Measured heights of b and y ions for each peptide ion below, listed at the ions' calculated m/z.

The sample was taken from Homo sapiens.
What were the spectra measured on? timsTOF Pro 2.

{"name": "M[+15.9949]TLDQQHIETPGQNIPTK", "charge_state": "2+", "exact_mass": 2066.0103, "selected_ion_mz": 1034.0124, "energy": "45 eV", "mz_array": [249.0904, 345.2133, 572.3402, 733.3185, 854.4730, 955.5208, 983.4615, 1084.5634, 1112.5040, 1213.5518], "intensity_array": [999, 963, 662, 391, 632, 463, 385, 752, 698, 620], "annotation": ["b2", "y3", "y5", "b6", "y8", "y9", "b8", "y10", "b9", "b10"]}

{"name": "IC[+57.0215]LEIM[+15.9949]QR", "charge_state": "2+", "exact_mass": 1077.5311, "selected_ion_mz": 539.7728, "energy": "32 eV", "mz_array": [450.2129, 516.2487, 563.2970, 629.3327, 692.3396, 805.4236, 965.4543], "intensity_array": [385, 430, 999, 321, 522, 735, 296], "annotation": ["y3", "b4", "y4", "b5", "y5", "y6", "y7"]}

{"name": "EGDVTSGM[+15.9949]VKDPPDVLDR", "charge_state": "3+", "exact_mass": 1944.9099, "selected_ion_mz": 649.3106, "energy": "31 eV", "mz_array": [302.0983, 357.6927, 401.1667, 406.2191, 502.2984, 568.2504, 679.3427, 714.3781, 722.8586, 773.3825, 793.3033, 811.4308, 822.9167, 880.4302, 908.9409, 926.4578, 1054.5527], "intensity_array": [622, 805, 491, 999, 385, 103, 694, 476, 741, 507, 369, 365, 615, 547, 202, 535, 361], "annotation": ["b3", "y6²⁺", "b4", "y7²⁺", "y4", "b11²⁺", "y12²⁺", "y6", "y13²⁺", "y14²⁺", "b8", "y7", "y15²⁺", "y16²⁺", "y17²⁺", "y8", "y9"]}

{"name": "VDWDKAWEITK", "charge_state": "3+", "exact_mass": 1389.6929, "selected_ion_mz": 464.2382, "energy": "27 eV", "mz_array": [215.1026, 490.2871, 588.8060, 646.3195, 676.3665, 747.4036, 875.4985, 990.5255], "intensity_array": [276, 762, 999, 666, 302, 408, 245, 456], "annotation": ["b2", "y4", "y9²⁺", "y10²⁺", "y5", "y6", "y7", "y8"]}

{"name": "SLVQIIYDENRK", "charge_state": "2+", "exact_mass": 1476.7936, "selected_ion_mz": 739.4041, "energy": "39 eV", "mz_array": [300.1918, 417.2568, 428.2504, 541.3344, 546.2994, 654.4185, 661.3264, 824.3897, 937.4738, 1050.5579, 1175.5942, 1178.6165], "intensity_array": [475, 278, 384, 777, 231, 360, 249, 999, 478, 480, 138, 287], "annotation": ["b3", "y3", "b4", "b5", "y4", "b6", "y5", "y6", "y7", "y8", "b10", "y9"]}